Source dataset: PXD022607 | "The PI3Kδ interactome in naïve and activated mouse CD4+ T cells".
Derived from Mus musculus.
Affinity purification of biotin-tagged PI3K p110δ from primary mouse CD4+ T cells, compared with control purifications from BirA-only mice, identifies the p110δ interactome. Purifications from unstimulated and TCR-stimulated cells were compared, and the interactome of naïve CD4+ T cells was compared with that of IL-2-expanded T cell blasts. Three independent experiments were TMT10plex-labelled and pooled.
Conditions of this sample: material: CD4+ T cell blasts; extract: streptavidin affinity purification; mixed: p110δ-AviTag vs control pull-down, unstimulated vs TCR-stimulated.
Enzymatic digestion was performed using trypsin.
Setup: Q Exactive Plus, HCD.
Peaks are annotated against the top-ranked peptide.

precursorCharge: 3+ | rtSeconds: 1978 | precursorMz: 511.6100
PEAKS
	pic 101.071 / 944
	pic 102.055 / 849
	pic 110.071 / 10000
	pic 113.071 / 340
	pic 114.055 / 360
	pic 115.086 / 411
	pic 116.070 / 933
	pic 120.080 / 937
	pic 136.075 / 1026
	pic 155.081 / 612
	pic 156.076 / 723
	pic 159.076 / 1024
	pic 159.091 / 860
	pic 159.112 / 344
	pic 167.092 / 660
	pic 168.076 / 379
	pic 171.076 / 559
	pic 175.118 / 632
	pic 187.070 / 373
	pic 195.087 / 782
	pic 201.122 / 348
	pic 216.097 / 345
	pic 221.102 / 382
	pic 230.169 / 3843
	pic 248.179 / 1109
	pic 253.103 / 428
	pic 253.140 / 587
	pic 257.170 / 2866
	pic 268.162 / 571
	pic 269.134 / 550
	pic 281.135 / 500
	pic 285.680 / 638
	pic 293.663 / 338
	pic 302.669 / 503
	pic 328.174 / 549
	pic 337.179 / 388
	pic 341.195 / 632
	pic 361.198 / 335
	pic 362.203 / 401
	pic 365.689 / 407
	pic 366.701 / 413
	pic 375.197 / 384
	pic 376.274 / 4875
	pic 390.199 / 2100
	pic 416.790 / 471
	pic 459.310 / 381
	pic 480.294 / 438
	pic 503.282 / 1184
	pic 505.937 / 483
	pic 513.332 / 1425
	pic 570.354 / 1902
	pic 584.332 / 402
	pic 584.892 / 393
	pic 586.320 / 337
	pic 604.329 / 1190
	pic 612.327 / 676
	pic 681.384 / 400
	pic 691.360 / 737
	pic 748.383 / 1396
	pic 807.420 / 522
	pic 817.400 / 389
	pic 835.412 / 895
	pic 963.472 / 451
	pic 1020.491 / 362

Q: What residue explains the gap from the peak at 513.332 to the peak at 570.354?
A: Observed difference: 57.022. Matching residue: glycine (G). Residue mass: 57.021.

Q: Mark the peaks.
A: imm Q (101.071) | imm H (110.071) | int(GH-CO) (167.092) | int(GH) (195.087) | int(SQ) (216.097) | intact tag (230.169) | y2^2 (257.170) | y3^2 (285.680) | y4-NH3^2 (341.195) | a1 (362.203) | y1 (376.274) | b1 (390.199) | b2 (503.282) | prec-NH3^3 (505.937) | y2 (513.332) | y3 (570.354) | b3-H2O (586.320) | b3 (604.329) | y4-NH3 (681.384) | b4 (691.360) | b5 (748.383) | a6 (807.420) | b6-H2O (817.400) | b6 (835.412) | b7 (963.472) | b8 (1020.491)

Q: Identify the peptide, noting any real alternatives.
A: [TMT6plex]-C[Carbamidomethyl]LTSGSQGHK[TMT6plex], probability 0.99